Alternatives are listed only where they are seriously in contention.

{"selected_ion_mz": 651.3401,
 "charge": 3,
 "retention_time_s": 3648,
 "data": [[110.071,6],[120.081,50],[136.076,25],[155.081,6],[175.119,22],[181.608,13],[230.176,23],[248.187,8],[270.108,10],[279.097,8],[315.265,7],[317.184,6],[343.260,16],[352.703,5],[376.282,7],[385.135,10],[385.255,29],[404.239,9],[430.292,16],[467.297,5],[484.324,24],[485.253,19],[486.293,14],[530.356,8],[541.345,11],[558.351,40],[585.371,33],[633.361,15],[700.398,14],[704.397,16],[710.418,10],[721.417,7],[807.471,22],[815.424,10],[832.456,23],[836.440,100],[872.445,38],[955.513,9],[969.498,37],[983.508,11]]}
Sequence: [TMT6plex]-LSQYDFPGDDTPIVR, probability 99%
Modified residues: a TMT 6/10/11-plex tag on the N-terminus | Monoisotopic mass: 1950.9890 Da | Precursor error: +4.8 ppm | Matched intensity: 58% | Bond coverage: 8 of 14 | Peptide ends: one end was not made by the enzyme | Residues whose order the peaks leave open: L1-D5, P12-V14
Identified fragments:
ion	m/z
b5	836.440
imm(F)	120.081
y8	872.445
y9	969.498
y5	585.371
imm(Y)	136.076
y4	484.324
y1	175.119
y9^2	485.253
y6	700.398
b6	983.508
internal PGD	270.108
y7	815.424
internal PGDD	385.135
a6	955.513
internal YD	279.097
internal PG	155.081
y4-NH3	467.297

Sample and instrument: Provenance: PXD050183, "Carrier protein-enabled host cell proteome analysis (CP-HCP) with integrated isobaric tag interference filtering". Sample from Escherichia coli. Sample details: strain: DH5-alpha; material: cell lysate digest; medium: LB broth. Proteins were digested with trypsin. Instrument and fragmentation method: Orbitrap Fusion, HCD.